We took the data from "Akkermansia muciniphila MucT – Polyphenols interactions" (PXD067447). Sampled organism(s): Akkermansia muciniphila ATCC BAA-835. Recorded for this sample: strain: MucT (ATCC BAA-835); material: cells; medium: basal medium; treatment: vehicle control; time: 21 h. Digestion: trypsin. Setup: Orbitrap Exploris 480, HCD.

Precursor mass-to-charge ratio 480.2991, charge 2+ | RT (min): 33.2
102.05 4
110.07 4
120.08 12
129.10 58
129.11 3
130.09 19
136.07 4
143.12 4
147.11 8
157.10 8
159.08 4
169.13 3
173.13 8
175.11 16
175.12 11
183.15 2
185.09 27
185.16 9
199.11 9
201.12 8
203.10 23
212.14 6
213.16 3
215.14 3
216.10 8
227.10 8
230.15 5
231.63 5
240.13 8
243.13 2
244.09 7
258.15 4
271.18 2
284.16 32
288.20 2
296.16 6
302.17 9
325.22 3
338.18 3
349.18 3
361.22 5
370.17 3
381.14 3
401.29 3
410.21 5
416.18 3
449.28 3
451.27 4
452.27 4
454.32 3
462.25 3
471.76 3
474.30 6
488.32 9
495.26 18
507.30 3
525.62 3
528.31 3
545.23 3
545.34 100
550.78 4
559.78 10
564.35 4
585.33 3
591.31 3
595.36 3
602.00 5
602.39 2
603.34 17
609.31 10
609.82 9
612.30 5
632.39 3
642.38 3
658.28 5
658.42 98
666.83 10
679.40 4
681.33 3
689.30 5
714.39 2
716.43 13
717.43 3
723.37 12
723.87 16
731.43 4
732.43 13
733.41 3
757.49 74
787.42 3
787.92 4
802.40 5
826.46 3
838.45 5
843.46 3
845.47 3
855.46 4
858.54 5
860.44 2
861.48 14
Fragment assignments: {"175.12": "y1 +R", "288.20": "y2 +L", "401.29": "y3 +L", "488.32": "y4 +S", "545.34": "y5 +G", "658.42": "y6 +L", "757.49": "y7 +V", "858.54": "y8 +T", "203.10": "b2 +TT", "302.17": "b3 +V", "271.18": "y2-NH3", "528.31": "y5-NH3", "185.09": "b2-H2O", "284.16": "b3-H2O", "175.11": "a2", "173.13": "TV-CO internal", "185.16": "VL-CO internal", "201.12": "TV internal", "213.16": "VL internal", "240.13": "LGS-H2O internal", "258.15": "LGS internal", "129.11": "immonium R"}
What it could be:
  TTVLGSLLR, 0.99
Modified residues: none; Elemental formula: C42H78N12O13; Calculated mass: 958.5811 Da; Share of listed intensity explained: 48%; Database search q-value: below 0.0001; Protein's organism: Akkermansia muciniphila; Measured neutral mass: 958.584 Da; Order not fixed by the main ion series: none